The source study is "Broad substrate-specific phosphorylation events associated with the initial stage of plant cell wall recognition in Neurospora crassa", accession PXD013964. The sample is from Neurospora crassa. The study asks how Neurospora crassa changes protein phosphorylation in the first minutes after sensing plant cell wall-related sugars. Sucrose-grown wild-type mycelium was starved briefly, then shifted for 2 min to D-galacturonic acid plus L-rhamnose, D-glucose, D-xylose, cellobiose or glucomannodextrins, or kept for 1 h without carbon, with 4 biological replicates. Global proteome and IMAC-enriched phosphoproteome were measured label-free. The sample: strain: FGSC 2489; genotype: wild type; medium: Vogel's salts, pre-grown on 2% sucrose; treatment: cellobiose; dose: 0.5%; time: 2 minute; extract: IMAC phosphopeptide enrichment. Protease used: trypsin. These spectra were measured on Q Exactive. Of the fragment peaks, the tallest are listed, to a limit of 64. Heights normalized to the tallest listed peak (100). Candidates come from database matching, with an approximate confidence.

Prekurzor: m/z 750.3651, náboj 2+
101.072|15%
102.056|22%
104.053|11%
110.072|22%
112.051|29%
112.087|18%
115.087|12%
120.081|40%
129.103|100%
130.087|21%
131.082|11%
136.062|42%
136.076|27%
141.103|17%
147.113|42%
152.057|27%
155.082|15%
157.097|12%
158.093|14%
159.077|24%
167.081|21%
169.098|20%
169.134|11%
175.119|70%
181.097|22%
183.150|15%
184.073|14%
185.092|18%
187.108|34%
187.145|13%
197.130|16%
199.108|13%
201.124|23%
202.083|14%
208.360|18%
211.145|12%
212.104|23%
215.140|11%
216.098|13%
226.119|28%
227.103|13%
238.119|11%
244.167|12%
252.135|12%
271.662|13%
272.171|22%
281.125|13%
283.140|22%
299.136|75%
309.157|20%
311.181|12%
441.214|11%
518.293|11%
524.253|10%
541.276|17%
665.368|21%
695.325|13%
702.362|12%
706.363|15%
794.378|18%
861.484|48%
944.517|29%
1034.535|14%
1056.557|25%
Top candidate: SAGNKT[+79.9663]PVFSGGGIK (very strong)
Mods: phosphorylation on T6
Elemental formula: C62H103N18O23P
Calculated mass: 1498.7181 Da
Precursor error: -1.6 ppm
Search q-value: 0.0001
Species: Neurospora crassa
Neutral mass: 1498.716 Da
Order taken from the database: S1-A2, N4-T6, P7-V8, S10-I14
Identified fragments: 129.10: y1-H2O+; 861.48: y9+; 147.11: y1+; 120.08: Imm-F; 944.52: y10-H3PO4+; 159.08: b2+; 130.09: y1-NH3+; 665.37: y7+; 541.28: b6-H3PO4+; 202.08: internal SGG; 184.07: internal SGG-H2O; 216.10: b3+; 518.29: y6+; 131.08: a2+; 441.21: b5-NH3+